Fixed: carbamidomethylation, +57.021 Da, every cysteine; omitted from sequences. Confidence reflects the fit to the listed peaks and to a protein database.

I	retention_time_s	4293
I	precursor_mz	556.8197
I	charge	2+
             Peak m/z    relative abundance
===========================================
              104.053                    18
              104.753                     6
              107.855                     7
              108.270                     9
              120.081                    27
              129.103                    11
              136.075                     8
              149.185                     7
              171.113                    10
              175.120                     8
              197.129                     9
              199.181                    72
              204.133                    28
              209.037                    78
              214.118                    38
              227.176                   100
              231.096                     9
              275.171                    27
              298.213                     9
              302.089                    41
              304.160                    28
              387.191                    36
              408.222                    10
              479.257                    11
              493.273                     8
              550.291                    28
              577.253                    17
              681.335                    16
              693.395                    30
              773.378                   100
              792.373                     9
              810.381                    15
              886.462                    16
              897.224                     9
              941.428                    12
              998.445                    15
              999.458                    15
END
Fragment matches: y1 +R at 175.120 | y2 +E at 304.160 | y5 +TGD at 577.253 | y7 +PV at 773.378 | y7²⁺ at 387.191 | y8 +L at 886.462 | b2 +LI at 227.176 | a2 at 199.181 | int(PV) at 197.129
Proposed peptides: {"LILPVTGDER": 0.99}
Mods: none; Formula: C49H85N13O16; Monoisotopic mass: 1111.6237 Da; Mass error: +1.0 ppm; Share of listed intensity explained: 43%; Bonds covered: 5 of 9; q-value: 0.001; Protein's organism: Liquorilactobacillus hordei; Observed mass: 1111.625 Da

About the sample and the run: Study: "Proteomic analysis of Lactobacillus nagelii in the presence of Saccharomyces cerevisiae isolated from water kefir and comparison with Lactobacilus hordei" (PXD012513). Sample details: organism: Liquorilactobacillus hordei; strain: TMW 1.1822; material: whole culture cells; treatment: none (single culture); time: 10 hour; medium: water kefir medium. Digestion of the proteins employed trypsin. MS instrument: Q Exactive HF | fragmentation: HCD.